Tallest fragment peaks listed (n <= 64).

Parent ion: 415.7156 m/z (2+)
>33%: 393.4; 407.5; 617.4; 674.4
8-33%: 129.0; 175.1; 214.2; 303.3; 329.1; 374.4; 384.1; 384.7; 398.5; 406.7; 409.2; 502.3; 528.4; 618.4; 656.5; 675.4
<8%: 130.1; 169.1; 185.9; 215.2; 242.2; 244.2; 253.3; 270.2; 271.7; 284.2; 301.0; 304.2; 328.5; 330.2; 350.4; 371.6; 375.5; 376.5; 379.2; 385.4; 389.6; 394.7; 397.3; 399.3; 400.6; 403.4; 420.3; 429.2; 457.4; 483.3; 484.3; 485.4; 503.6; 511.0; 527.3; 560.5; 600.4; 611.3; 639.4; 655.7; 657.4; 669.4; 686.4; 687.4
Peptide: [Carbamidomethyl]-VGDQAQR, probability 85%
Calculated mass: 829.4042 Da
Error: +14.9 ppm
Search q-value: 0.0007
From protein: Actin-related protein 3 (Actr3, Q99JY9)
Organism: Mus musculus
Stretches of unproven order: none
Assignments: 175.1 y1 +R, 303.3 y2 +Q, 374.4 y3 +A, 502.3 y4 +Q, 617.4 y5 +D, 674.4 y6 +G, 214.2 b2 +[Carbamidomethyl]-VG, 329.1 b3 +D, 457.4 b4 +Q, 528.4 b5 +A, 656.5 b6 +Q, 485.4 y4-NH3, 600.4 y5-NH3, 639.4 b6-NH3, 406.7 p-H2O^2, 375.5 y3+i, 618.4 y5+i, 675.4 y6+i

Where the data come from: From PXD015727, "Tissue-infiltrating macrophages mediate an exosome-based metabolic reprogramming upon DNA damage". Material from Mus musculus was analysed. The digestion used trypsin. Acquired on LTQ Orbitrap. Expect fragment mass errors of up to 0.5 m/z.